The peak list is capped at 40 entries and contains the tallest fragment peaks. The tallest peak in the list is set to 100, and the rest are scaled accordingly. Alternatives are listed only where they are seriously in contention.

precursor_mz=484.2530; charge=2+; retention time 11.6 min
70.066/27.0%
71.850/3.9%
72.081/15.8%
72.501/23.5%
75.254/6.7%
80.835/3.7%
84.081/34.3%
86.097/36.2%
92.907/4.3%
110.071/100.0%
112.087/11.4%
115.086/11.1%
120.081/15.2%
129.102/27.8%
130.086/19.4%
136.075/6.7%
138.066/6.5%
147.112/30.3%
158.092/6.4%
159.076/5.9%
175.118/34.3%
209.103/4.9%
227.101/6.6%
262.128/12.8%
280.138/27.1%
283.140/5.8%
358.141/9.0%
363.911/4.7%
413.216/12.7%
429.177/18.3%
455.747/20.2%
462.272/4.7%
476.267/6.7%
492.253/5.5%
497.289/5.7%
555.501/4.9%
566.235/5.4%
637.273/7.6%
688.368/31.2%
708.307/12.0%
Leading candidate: AAHPEMAIK
ID confidence: 0.99
PTMs: none; Elemental formula: C42H70N12O12S; Monoisotopic mass: 966.4957 Da; Species: Nitrospira moscoviensis; Observed mass: 966.491 Da; Order not shown by the fragments: P4-E5
Fragment matches:
y1	147.112
y4	462.272
y6	688.368
y7++	413.216
b3	280.138
b6	637.273
b7	708.307
y1-H2O	129.102
y1-NH3	130.086
b3-H2O	262.128
a2	115.086
internal AH	209.103
internal PE	227.101
internal PEM	358.141
internal PEMA	429.177
imm(P)	70.066
imm(K-NH3)	84.081
imm(L/I)	86.097
imm(H)	110.071

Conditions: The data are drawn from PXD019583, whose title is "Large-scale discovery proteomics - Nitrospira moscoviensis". Derived from Nitrospira moscoviensis. Recorded for this sample: run type: fraction series; strain: M-1; genome: NZ_CP011801.1; material: cells; medium: NOB mineral salts medium with nitrite; setting: membrane bioreactor, steady state; extract: soluble protein fraction, high pH reversed-phase fractionated; fraction: high pH fraction 3. The digesting enzyme was trypsin. For these measurements the instrument was Q Exactive.